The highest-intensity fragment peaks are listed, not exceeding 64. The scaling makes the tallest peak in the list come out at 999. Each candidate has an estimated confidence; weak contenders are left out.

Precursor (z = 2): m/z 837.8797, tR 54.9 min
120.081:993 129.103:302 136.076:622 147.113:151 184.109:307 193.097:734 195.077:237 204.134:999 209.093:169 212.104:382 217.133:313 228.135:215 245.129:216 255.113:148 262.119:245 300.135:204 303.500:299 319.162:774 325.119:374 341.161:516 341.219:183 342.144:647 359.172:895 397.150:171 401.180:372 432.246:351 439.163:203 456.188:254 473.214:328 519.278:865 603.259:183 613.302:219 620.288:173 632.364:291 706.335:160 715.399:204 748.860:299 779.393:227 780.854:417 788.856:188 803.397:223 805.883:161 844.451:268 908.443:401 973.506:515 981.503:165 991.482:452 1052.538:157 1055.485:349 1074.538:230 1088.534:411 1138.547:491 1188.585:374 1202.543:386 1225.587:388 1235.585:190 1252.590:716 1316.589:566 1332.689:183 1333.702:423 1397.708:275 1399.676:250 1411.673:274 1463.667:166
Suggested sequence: NPFNFM[+15.9949]EM[+15.9949]ISLDGK (prob. 99%)
Mods: oxidation on M6 and oxidation on M8
Elemental formula: C73H111N17O24S2
Error: +1.1 ppm
Matched intensity: 62%
Backbone bonds with an ion: 13 of 13
Protein: Ribonucleoside-diphosphate reductase subunit M2 (RnrS, P48592)
Position in protein: 349-362
What each peak is:
120.08 immonium F
129.10 y1-H2O
147.11 y1
184.11 a2
195.08 b2-NH3
204.13 y2
212.10 b2
217.13 int PF-CO
245.13 int PF
262.12 int FN
319.16 y3
341.16 b3-H2O
342.14 b3-NH3
359.17 b3
432.25 y4
456.19 b4-NH3
473.21 b4
519.28 y5
603.26 b5-NH3
620.29 b5
632.36 y6
715.40 y7-CH4SO
748.86 y13-CH4SO 2+
779.39 y7
780.85 y13 2+
805.88 parent-CH4SO 2+
908.44 y8
991.48 y9-CH4SO
1055.49 y9
1138.55 y10-CH4SO
1202.54 y10
1252.59 y11-CH4SO
1316.59 y11
1463.67 y12

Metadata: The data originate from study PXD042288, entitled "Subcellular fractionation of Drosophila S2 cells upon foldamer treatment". Sample species: Drosophila melanogaster. The study examines how synthetic foldamers that mimic double-stranded DNA affect the chromatin-bound proteome, with a focus on interference with the origin recognition complex. Drosophila cells were grown with 10 µM foldamer or without foldamer for 48 h, then separated into subcellular fractions for proteomic comparison. The sample: material: cultured cells; medium: Schneider's Drosophila medium; time: 48 h. The enzyme used for digestion was trypsin. Precursors were fragmented using HCD; instrument: Q Exactive HF.